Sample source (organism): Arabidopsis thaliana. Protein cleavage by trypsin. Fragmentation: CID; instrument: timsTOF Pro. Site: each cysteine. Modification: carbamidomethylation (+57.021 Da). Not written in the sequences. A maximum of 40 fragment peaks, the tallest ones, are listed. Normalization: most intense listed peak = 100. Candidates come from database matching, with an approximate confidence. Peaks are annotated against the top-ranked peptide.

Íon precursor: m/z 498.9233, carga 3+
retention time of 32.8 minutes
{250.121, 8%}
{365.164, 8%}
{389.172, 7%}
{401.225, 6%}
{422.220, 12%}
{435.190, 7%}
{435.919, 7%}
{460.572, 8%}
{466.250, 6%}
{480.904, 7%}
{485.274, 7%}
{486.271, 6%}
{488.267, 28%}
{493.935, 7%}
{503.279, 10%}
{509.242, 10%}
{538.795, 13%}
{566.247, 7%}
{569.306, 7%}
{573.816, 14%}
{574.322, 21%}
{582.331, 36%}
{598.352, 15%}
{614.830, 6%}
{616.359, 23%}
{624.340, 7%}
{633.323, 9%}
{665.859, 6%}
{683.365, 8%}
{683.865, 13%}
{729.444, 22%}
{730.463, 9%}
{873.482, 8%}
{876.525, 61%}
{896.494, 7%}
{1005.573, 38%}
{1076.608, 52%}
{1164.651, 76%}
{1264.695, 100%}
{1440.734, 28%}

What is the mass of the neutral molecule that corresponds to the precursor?
With 1.00728 as the proton mass, (m/z − 1.00728) × 3 = 1493.748 Da.

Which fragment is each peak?
488.267: y_4 | 616.359: y_5 | 729.444: y_6 | 876.525: y_7 | 503.279: y_8++ | 1076.608: y_9 | 538.795: y_9++ | 683.365: y_12++ | 389.172: int. TSAE | 435.190: int. SAEF

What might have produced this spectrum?
ETTSAEFLKHFGK (99%)

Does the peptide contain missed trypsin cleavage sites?
Missed cleavage count: 1; located after K9.

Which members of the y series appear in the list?
y4, y5, y6, y7, y8, y9 and y12.